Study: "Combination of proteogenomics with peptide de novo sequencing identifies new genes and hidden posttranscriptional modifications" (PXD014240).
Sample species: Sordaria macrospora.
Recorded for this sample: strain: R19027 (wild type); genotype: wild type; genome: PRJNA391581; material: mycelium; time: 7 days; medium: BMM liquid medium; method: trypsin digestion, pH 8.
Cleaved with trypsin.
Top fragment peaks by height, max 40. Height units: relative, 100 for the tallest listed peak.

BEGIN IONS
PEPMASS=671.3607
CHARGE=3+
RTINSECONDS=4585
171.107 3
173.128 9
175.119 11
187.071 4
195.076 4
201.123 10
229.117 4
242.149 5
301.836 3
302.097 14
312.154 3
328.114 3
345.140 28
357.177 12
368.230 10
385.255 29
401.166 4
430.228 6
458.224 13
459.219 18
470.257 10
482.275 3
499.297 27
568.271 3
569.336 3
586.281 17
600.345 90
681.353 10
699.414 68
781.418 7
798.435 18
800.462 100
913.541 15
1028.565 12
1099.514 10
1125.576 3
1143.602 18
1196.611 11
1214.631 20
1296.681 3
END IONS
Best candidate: TQDIQLVADDLTVTNPIR
Confidence: 99%
Next best: none found
PTMs: none; Chemical formula: C86H146N24O31; Calculated monoisotopic mass: 2011.0586 Da; Share of listed intensity explained: 90%; Backbone bonds with an ion: 13 of 17; Taxon: Sordaria macrospora
Fragment annotation: 173.13 is internal TV-28, 175.12 is y1, 187.07 is internal AD, 201.12 is internal TV, 229.12 is internal DI, 242.15 is internal IQ, 302.10 is internal ADD, 328.11 is b3-17, 345.14 is b3, 357.18 is internal QDI, 368.23 is y3-17, 385.26 is y3, 401.17 is internal VADD, 430.23 is a4, 458.22 is b4, 470.26 is internal DIQL, 482.28 is y4-17, 499.30 is y4, 568.27 is b5-18, 586.28 is b5, 600.35 is y5, 681.35 is b6-18, 699.41 is y6, 798.44 is b7, 800.46 is y7, 913.54 is y8, 1028.57 is y9, 1143.60 is y10, 1214.63 is y11, 1296.68 is y12-17